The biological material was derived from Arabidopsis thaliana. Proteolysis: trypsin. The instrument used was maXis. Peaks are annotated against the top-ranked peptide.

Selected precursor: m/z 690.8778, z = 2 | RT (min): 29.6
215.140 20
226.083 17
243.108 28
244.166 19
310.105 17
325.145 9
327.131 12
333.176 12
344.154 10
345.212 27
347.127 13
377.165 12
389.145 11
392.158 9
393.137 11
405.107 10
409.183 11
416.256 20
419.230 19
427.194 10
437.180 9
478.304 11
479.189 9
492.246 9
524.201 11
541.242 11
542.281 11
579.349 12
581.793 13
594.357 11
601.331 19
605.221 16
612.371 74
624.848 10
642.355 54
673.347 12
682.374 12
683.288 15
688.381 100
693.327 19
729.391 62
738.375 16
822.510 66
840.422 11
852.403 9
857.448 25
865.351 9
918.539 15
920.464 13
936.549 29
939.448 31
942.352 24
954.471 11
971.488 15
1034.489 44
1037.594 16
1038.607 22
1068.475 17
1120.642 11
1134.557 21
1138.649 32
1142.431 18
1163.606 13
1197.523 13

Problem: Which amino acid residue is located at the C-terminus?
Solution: That is lysine (K).

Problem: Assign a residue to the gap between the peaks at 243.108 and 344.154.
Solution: Gap: 101.046 | Match: threonine (T) | Residue mass: 101.048

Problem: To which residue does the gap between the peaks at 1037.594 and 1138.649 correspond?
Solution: Spacing 101.055 -> threonine (T), residue mass 101.048.

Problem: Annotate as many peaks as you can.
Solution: y2 +PK 244.166, y3 +T 345.212, y4 +A 416.256, y6 +PV 612.371, y8 +PL 822.510, y9 +N 936.549, y10 +T 1037.594, y11 +T 1138.649, b2 +NQ 243.108, b3 +T 344.154, y6-H2O 594.357, y9-H2O 918.539, y11-H2O 1120.642, y12-H2O++ 624.848, b2-NH3 226.083, b3-NH3 327.131, b4-H2O 427.194, b5-H2O 541.242, p-NH3++ 682.374, internal PLPVA 478.304, internal PLPVAT 579.349

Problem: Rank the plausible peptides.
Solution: NQTTNPLPVATPK
Est. probability: 0.99
Probable second peptide in the scan: ALEESNYELEGK [z=2] - y3 333.176, y7 852.403, y9 1068.475, y10 1197.523